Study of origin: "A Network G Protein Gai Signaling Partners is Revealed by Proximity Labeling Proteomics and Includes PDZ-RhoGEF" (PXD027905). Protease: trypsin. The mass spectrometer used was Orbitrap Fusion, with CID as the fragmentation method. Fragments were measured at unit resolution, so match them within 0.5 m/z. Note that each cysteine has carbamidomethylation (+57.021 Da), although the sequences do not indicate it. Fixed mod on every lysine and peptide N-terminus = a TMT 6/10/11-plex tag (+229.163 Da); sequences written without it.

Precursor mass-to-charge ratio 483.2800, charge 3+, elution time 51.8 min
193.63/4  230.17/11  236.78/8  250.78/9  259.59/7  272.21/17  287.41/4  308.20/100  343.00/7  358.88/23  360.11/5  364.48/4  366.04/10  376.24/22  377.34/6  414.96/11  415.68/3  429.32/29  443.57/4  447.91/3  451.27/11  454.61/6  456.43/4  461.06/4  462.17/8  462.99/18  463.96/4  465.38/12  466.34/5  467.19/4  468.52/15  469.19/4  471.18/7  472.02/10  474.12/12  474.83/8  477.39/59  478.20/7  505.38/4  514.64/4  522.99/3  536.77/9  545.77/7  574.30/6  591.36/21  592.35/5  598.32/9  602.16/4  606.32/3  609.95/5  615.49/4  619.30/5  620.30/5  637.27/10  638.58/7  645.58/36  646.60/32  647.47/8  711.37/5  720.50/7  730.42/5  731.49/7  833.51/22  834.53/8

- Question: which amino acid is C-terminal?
  The residue is lysine (K).

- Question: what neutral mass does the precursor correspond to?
  Neutral mass = 3 × (m/z − 1.00728) = 1446.818 Da.

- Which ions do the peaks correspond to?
  376.24 (y1+); 477.39 (y2+); 591.36 (y3+); 720.50 (y4+); 833.51 (y5+); 474.83 (y6++); 250.78 (b2++); 615.49 (b3+); 308.20 (b3++); 429.32 (b5++); 536.77 (b7++); 598.32 (b3-NH3+); 377.34 (y1+ iso1); 478.20 (y2+ iso1); 592.35 (y3+ iso1); 834.53 (y5+ iso1)

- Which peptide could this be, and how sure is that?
  RNDLENTK
How sure: 99%
Competing matches: -

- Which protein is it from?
  Rho GTPase-activating protein 29 (ARHGAP29, Q52LW3), residues 400 to 407.

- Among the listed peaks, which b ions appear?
  b2, b3, b5 and b7.